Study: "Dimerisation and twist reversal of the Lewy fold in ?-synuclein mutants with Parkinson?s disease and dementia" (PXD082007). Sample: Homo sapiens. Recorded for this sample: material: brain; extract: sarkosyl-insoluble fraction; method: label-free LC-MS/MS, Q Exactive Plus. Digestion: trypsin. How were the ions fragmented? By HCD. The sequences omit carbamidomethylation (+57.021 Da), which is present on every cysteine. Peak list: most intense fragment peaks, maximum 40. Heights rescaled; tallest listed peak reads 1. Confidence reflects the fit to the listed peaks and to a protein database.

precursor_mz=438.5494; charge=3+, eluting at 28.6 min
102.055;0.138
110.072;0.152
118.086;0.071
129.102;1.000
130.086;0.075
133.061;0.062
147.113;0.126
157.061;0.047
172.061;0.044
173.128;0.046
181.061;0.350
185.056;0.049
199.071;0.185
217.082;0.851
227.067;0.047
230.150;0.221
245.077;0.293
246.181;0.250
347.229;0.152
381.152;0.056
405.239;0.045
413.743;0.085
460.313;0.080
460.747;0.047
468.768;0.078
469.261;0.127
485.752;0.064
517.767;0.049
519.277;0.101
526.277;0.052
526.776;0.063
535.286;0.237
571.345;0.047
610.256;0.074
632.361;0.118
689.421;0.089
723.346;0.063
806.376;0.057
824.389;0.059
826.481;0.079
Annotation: 102.055 = E immonium, 110.072 = H immonium, 118.086 = y1, 217.082 = a2, 227.067 = b2-H2O, 230.150 = int(TK), 245.077 = b2, 246.181 = y2, 347.229 = y3, 381.152 = int(DQH), 413.743 = y7++, 460.313 = y4, 468.768 = y8-H2O++, 469.261 = y8-NH3++, 526.277 = y9-H2O++, 526.776 = y9-NH3++, 535.286 = y9++, 571.345 = y5-NH3, 689.421 = y6, 826.481 = y7
Proposed sequence: DEDQHTQITKV (99%)
Formula: C54H88N16O22
Calculated mass: 1312.6259 Da
Backbone bonds with an ion: 7 of 10
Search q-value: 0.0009